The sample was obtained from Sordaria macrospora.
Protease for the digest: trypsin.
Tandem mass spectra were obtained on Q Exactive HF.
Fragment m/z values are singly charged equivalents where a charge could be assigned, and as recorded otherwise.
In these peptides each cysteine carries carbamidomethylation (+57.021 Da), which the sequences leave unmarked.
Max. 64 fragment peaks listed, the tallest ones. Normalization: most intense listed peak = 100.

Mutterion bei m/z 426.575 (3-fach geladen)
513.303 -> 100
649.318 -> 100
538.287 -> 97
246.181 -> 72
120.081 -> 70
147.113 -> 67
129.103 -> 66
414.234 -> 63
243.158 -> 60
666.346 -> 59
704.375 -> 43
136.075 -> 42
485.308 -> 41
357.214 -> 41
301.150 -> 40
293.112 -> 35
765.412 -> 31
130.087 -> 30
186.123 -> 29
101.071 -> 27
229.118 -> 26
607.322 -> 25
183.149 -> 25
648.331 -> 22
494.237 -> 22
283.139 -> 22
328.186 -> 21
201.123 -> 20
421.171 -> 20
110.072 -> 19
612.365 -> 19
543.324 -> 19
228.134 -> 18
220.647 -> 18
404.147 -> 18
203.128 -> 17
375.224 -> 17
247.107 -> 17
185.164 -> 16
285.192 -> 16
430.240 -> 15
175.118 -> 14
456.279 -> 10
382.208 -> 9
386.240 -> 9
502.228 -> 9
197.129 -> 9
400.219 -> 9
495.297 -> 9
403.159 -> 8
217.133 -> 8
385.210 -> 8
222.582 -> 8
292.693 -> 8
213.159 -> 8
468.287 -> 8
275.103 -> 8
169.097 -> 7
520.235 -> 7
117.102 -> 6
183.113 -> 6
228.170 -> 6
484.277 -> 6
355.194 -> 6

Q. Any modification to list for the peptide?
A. None.

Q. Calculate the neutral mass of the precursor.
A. Computed: 1276.703 Da. Method: (m/z − 1.00728) × 3.

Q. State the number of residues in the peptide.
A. Length: 11 residues.

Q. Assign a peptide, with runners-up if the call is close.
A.
  GKDLVVQYEVK (99%)

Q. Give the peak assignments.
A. imm(Q) (101.07); y1-H2O (129.10); y1-NH3 (130.09); imm(Y) (136.08); y1 (147.11); b2-NH3 (169.10); internal-LV-CO (185.16); b2 (186.12); internal-DL-CO (201.12); internal-LV (213.16); internal-VQ (228.13); y2-H2O (228.17); internal-DL (229.12); y2 (246.18); internal-YE-H2O (275.10); b3-H2O (283.14); internal-YE (293.11); b3 (301.15); internal-DLV (328.19); y3-H2O (357.21); y3 (375.22); a4 (386.24); internal-QYE-H2O (403.16); b4 (414.23); internal-QYE (421.17); internal-KDLV (456.28); a5 (485.31); b5-H2O (495.30); b5 (513.30); internal-VQYE (520.24); y4 (538.29); b6 (612.37); y5-H2O (648.33); y5-NH3 (649.32); y5 (666.35); y6 (765.41)

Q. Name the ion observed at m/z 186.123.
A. Identity of m/z 186.123: b2 - the first 2 residues (GK), charge 1+.